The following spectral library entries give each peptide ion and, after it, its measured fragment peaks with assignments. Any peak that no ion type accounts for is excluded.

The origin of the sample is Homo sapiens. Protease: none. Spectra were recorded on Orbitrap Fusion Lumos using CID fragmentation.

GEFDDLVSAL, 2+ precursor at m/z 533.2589
159.077 [4] "a2"
290.171 [36] "y3"
389.240 [24] "y4"
449.167 [2] "b4"
502.327 [6] "y5"
564.193 [8] "b5"
617.351 [4] "y6"
677.279 [37] "b6"
758.335 [4] "b7-H2O"
776.348 [100] "b7"
863.375 [5] "b8"
934.419 [7] "b9"
Reliability: 99%